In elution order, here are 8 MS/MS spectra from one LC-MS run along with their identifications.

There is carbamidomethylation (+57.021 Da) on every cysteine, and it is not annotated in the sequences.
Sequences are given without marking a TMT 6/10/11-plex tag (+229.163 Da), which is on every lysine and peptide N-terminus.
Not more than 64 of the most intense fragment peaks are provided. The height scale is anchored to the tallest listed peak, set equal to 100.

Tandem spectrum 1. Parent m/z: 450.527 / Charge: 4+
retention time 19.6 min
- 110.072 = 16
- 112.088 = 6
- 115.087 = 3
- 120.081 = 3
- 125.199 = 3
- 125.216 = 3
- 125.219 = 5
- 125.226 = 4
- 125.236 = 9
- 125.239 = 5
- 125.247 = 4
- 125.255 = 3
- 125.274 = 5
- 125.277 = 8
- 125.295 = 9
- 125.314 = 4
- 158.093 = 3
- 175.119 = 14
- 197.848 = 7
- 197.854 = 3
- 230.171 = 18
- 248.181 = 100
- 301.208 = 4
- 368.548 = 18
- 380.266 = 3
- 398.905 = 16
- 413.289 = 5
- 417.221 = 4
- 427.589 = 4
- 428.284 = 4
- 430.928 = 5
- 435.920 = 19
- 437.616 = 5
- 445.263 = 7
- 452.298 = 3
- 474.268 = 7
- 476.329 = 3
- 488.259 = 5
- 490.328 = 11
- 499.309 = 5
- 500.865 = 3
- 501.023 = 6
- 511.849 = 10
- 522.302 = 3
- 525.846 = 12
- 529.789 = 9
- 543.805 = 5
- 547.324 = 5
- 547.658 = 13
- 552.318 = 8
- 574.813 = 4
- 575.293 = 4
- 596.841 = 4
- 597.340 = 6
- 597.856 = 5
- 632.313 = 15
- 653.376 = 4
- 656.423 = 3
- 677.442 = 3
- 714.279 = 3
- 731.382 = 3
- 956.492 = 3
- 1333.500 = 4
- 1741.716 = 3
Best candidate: VKRPGAVGSANQR as its M+1 isotope 99%
Formula: C71[13C]8H138N24[15N]2O21 | Explained intensity: 22% | Backbone bonds with an ion: 8 of 12 | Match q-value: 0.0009 | Neutral mass: 1798.079 Da (M+1 peak)
Peak identities:
112.09 imm(R-NH3)
158.09 y1-NH3
175.12 y1
230.17 tag ion
413.29 b3-NH3 2+
417.22 y3
437.62 b9 3+
488.26 y4
490.33 b5-NH3 2+
499.31 b11 3+
525.85 b6-NH3 2+
575.29 y5
632.31 y6
731.38 y7
956.49 y10

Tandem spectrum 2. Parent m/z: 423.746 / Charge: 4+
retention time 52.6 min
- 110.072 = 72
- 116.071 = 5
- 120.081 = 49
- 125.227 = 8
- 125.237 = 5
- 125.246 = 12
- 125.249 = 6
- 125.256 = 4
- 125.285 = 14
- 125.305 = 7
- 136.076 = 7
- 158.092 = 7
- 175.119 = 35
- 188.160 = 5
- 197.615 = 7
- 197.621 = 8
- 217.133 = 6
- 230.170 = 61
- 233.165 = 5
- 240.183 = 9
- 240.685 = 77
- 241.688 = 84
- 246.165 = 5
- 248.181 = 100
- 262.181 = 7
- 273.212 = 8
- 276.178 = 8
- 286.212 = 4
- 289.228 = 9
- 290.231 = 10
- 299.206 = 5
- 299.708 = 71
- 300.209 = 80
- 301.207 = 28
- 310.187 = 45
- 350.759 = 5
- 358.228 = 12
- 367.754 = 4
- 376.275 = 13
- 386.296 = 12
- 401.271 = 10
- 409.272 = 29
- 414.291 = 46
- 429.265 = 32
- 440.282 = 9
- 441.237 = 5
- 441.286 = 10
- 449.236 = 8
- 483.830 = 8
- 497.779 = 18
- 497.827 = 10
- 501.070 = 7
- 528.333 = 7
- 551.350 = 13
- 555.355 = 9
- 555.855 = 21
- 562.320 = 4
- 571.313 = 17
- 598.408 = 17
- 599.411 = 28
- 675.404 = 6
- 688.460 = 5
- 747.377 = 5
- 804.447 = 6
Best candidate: AGAVNPFELIHHR as its M+2 isotope 85%
Formula: C74[13C]4H121N22[15N]O19 | Explained intensity: 28% | Backbone bonds with an ion: 9 of 12 | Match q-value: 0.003 | Neutral mass: 1690.955 Da (M+2 peak)
Peak identities:
110.07 imm(H)
120.08 imm(F)
158.09 y1-NH3
175.12 y1
230.17 tag ion
273.21 a1
301.21 b1
358.23 b2
401.27 a3
429.27 b3
449.24 y3
528.33 b4
562.32 y4
675.40 y5
804.45 y6

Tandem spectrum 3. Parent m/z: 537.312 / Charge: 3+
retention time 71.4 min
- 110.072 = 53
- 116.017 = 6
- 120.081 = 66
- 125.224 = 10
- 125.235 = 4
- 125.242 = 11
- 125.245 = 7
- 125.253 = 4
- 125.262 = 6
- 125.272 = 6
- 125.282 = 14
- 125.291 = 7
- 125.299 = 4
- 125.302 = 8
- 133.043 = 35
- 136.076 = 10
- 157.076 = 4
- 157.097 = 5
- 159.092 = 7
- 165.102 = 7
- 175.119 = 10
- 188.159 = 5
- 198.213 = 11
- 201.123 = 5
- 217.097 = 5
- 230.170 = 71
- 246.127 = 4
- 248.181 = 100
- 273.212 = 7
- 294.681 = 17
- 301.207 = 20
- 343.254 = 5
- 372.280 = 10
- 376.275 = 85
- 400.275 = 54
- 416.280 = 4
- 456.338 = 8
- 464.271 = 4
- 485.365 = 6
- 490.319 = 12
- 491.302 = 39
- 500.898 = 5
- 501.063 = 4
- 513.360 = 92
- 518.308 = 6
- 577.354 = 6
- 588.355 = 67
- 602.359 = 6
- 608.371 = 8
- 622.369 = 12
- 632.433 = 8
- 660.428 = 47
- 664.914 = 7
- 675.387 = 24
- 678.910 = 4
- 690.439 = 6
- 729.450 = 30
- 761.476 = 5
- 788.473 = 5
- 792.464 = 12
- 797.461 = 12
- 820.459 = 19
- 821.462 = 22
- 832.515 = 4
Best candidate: AVLFCISPDK as its M+2 isotope 90%
Formula: C68[13C]8H124N14[15N]2O19S | Explained intensity: 61% | Backbone bonds with an ion: 9 of 9 | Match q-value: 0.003 | Neutral mass: 1608.914 Da (M+2 peak)
Peak identities:
120.08 imm(F)
133.04 imm(C(cam))
201.12 int IS
230.17 tag ion
273.21 a1
294.68 y3 2+
301.21 b1
372.28 a2
376.28 y1
400.28 b2
485.37 a3
491.30 y2
513.36 b3
588.36 y3
632.43 a4
660.43 b4
675.39 y4
788.47 y5
792.46 a5
820.46 b5
821.46 b5 isotope

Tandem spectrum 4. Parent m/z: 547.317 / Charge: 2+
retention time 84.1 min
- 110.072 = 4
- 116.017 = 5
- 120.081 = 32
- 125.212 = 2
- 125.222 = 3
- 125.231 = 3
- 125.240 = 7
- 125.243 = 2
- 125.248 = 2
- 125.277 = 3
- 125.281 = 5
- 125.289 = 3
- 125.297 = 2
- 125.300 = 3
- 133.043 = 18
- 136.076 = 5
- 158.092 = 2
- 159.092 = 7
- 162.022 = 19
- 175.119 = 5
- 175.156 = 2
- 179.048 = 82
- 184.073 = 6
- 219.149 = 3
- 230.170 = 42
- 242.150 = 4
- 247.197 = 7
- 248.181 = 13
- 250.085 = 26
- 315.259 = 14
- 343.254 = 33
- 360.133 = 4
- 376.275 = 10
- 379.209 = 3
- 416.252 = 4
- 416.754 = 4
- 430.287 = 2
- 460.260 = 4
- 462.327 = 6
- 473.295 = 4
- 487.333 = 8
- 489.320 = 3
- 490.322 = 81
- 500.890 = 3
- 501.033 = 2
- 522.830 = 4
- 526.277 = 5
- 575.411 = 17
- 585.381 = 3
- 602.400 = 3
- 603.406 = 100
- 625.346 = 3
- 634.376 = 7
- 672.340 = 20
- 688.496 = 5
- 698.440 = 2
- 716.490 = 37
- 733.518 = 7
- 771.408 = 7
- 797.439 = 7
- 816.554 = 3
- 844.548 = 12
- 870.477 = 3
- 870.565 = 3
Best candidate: IFILQAC 98%
Formula: C48[13C]4H85N10[15N]O12S | Explained intensity: 69% | Backbone bonds with an ion: 6 of 6 | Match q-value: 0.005 | Neutral mass: 1092.619 Da | Peptide ends: one end was not made by the enzyme
Peak identities:
120.08 imm(F)
133.04 imm(C(cam))
179.05 y1
230.17 tag ion
242.15 int LQ
250.09 y2
315.26 a1
343.25 b1
360.13 y3-H2O
462.33 a2
490.32 b2
575.41 a3
603.41 b3
688.50 a4
716.49 b4
816.55 a5
844.55 b5

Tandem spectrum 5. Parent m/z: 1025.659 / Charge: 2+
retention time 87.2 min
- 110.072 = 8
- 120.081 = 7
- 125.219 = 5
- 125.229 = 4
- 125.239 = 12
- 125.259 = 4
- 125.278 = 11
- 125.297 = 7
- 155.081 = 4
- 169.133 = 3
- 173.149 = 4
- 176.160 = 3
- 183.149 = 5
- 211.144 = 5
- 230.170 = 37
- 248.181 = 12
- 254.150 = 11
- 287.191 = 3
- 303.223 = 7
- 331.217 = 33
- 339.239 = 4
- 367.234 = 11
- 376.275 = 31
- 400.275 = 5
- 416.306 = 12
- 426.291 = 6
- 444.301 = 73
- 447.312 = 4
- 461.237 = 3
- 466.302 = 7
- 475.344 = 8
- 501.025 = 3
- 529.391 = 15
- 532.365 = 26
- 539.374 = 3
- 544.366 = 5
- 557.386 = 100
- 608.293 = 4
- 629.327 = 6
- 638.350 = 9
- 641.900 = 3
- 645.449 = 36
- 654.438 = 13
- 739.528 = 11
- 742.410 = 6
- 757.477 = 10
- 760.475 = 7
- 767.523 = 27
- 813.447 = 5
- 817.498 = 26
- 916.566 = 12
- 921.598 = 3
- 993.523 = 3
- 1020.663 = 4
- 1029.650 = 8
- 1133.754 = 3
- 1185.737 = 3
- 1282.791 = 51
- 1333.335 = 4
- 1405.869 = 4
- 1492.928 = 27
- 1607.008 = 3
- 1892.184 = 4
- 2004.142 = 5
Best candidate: TLLPIPGVLVGDIGVK as its M+1 isotope 99%
Formula: C91[13C]8H171N19[15N]2O24 | Explained intensity: 79% | Backbone bonds with an ion: 15 of 15 | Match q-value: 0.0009 | Neutral mass: 2049.303 Da (M+1 peak)
Peak identities:
155.08 int PG
183.15 int LP-CO
211.14 int LP
230.17 tag ion
254.15 int PGV
303.22 a1
331.22 b1
367.23 int IPGV
376.28 y1
416.31 a2
426.29 b2-H2O
444.30 b2
466.30 int PGVLV
475.34 y2
529.39 a3
532.37 y3
539.37 b3-H2O
557.39 b3
641.90 y11 2+
645.45 y4
654.44 b4
739.53 a5
760.48 y5
767.52 b5
817.50 y6
916.57 y7
921.60 b7
1020.66 b8
1029.65 y8
1133.75 b9
1185.74 y10
1282.79 y11
1492.93 y13

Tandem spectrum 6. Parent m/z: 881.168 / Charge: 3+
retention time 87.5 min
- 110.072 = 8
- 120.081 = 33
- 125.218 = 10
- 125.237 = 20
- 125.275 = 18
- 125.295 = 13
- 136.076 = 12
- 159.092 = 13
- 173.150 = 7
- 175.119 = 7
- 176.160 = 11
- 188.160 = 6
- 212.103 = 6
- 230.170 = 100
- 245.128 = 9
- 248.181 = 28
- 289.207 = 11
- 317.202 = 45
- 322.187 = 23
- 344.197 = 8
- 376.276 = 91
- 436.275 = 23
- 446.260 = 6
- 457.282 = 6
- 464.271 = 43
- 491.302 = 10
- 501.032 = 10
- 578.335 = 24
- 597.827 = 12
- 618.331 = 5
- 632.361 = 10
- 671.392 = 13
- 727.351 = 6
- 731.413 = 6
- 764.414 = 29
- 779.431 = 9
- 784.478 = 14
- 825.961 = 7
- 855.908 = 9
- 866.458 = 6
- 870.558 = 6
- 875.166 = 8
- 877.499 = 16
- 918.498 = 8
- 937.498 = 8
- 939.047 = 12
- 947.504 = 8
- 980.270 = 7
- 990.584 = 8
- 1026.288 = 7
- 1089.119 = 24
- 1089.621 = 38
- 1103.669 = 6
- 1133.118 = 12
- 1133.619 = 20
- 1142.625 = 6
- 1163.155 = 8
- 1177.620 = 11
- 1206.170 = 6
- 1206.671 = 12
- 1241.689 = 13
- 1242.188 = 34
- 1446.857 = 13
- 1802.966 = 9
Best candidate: SFPAFSATRPFVLLLWSDK as its M+1 isotope 99%
Formula: C122[13C]8H196N26[15N]2O30 | Explained intensity: 65% | Backbone bonds with an ion: 14 of 18 | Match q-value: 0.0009 | Neutral mass: 2640.482 Da (M+1 peak)
Peak identities:
120.08 imm(F)
159.09 imm(W)
230.17 tag ion
245.13 int FP
289.21 a1
317.20 b1
344.20 int PFV
376.28 y1
436.28 a2
446.26 b2-H2O
457.28 int PFVL
464.27 b2
491.30 y2
578.34 y3
597.83 b9 2+
632.36 b4
764.41 y4
779.43 b5
825.96 b13 2+
866.46 b6
875.17 prec-NH3 3+
877.50 y5
937.50 b7
939.05 b15 2+
990.58 y6
1089.12 y17 2+
1089.62 y17 2+ isotope
1103.67 y7
1133.12 b18 2+
1133.62 b18 2+ isotope
1177.62 b9-NH3
1446.86 y10

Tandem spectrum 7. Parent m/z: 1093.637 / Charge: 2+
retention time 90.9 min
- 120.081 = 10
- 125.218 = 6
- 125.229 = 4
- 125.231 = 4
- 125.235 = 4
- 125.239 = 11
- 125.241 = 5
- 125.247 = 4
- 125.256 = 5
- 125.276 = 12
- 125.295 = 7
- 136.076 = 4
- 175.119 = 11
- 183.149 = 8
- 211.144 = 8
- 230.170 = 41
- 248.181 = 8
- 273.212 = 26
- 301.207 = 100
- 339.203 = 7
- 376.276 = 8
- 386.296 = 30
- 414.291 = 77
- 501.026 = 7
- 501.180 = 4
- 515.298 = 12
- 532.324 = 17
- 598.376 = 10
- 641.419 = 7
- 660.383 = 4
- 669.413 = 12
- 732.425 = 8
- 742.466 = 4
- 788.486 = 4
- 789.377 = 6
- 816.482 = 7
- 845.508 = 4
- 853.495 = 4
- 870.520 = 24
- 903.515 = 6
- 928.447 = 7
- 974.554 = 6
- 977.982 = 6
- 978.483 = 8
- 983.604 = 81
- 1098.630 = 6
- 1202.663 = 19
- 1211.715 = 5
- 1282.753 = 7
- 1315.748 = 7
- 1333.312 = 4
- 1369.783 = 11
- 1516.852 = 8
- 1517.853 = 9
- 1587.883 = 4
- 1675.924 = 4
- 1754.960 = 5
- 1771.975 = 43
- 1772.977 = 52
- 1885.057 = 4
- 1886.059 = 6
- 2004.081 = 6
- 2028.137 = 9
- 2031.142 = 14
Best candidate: ALPSAFSALDLPLQPLFR as its M+1 isotope 99%
Formula: C101[13C]4H166N23[15N]O26 | Explained intensity: 80% | Backbone bonds with an ion: 13 of 17 | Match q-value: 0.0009 | Neutral mass: 2185.259 Da (M+1 peak)
Peak identities:
120.08 imm(F)
175.12 y1
183.15 int LP-CO
211.14 int LP
230.17 tag ion
273.21 a1
301.21 b1
339.20 int PLQ
386.30 a2
414.29 b2
515.30 y4-NH3
532.32 y4
598.38 b4
641.42 a5
660.38 y5
669.41 b5
788.49 a6
816.48 b6
853.50 y7-NH3
870.52 y7
903.52 b7
974.55 b8
983.60 y8
1098.63 y9
1202.66 b10
1211.72 y10
1282.75 y11
1315.75 b11
1369.78 y12
1516.85 y13
1517.85 y13 isotope
1587.88 y14
1754.96 y16-NH3
1771.98 y16
1772.98 y16 isotope
1885.06 y17
1886.06 y17 isotope

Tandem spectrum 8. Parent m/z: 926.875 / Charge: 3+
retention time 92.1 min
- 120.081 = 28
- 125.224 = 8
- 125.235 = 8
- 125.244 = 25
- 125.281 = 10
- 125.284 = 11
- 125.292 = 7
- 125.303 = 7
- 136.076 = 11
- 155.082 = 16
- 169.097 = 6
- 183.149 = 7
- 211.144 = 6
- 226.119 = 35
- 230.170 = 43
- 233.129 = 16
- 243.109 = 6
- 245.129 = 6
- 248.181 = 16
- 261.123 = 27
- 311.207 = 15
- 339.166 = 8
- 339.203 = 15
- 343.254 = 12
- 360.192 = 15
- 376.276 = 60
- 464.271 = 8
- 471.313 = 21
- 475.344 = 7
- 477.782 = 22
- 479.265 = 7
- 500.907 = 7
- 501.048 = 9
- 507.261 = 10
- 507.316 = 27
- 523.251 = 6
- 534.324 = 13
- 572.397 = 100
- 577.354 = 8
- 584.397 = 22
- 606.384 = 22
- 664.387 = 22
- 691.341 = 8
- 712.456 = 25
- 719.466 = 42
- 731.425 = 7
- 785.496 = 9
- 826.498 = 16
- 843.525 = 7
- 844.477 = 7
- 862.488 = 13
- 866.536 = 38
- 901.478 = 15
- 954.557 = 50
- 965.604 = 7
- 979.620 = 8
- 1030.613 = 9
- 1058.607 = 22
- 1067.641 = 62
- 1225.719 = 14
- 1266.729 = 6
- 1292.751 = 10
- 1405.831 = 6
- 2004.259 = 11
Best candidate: IQIQNQLPGAIFPYVFFPVK as its M+1 isotope 99%
Formula: C131[13C]8H211N27[15N]2O30 | Explained intensity: 65% | Backbone bonds with an ion: 16 of 19 | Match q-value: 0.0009 | Neutral mass: 2777.603 Da (M+1 peak)
Peak identities:
120.08 imm(F)
136.08 imm(Y)
155.08 int PG
183.15 int LP-CO
211.14 int LP
226.12 int PGA
230.17 tag ion
233.13 int PY-CO
243.11 int QN
245.13 int FP
261.12 int PY
339.20 int QLP
343.25 b1
360.19 int PYV
376.28 y1
471.31 b2
475.34 y2
507.26 int FPYV
572.40 y3
584.40 b3
712.46 b4
719.47 y4
826.50 b5
866.54 y5
954.56 b6
965.60 y6
1067.64 b7
1225.72 y8
1292.75 b10
1405.83 b11

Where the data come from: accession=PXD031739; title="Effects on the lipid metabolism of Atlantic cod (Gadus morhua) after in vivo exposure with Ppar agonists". Sampled organism(s): Gadus morhua. Juvenile male Atlantic cod were injected with the Ppar agonists WY-14,643 or GW501516 at low and high dose, or with solvent control. Liver proteomics with TMT 10-plex labelling was used to study effects on lipid metabolism. Sample conditions: material: liver. Peptides were produced with trypsin as the protease. The mass spectrometer used was Q Exactive, with HCD as the fragmentation method.